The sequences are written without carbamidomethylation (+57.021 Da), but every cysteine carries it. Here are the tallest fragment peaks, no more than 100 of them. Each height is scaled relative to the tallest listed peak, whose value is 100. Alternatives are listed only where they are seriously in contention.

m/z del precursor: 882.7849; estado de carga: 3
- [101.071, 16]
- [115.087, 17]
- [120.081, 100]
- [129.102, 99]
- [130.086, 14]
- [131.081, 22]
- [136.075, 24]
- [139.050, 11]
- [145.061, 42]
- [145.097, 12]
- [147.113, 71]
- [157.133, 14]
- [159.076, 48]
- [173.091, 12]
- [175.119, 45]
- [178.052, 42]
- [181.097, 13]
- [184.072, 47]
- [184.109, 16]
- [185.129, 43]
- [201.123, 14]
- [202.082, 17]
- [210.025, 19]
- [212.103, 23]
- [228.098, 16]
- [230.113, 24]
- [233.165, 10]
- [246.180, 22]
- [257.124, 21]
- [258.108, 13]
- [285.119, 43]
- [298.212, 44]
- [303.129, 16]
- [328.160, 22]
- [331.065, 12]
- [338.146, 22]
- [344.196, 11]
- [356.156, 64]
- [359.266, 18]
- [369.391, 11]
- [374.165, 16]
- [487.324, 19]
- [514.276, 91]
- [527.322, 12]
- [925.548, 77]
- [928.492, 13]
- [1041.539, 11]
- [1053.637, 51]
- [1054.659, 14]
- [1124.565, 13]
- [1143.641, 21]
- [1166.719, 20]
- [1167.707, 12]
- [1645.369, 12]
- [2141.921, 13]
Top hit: GSGTASDDEFEN[+0.9840]LRIKGPNAVQLVK (confidence 80%) / GSGTASDDEFENLR[+0.9840]IKGPNAVQLVK (confidence 5%)
Taxon: Homo sapiens
Observed mass: 2645.333 Da
Peak identities (first sequence):
- y1, 147.113
- y2, 246.180
- y3, 359.266
- y4, 487.324
- y9, 925.548
- y10, 1053.637
- y10++, 527.322
- y11, 1166.719
- b2, 145.061
- b3, 202.082
- b4, 303.129
- b5, 374.165
- y1-H2O, 129.102
- y1-NH3, 130.086
- b3-H2O, 184.072
- b4-H2O, 285.119
- b5-H2O, 356.156
- internal GT-CO, 131.081
- internal TA-CO, 145.097
- internal GT, 159.076
- internal TA, 173.091
- internal PN-CO, 184.109
- internal PN, 212.103
- internal GTA, 230.113
- immonium Q, 101.071
- immonium F, 120.081

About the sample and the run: Source organism: Homo sapiens. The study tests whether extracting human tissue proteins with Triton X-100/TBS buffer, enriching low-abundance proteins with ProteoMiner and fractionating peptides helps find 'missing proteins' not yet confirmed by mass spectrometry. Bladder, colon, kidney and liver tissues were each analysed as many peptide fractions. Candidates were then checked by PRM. Recorded for this sample: material: colon tissue; method: LC-MS/MS, Q Exactive HF. Proteins were subjected to digestion with trypsin. The spectra were recorded with HCD fragmentation.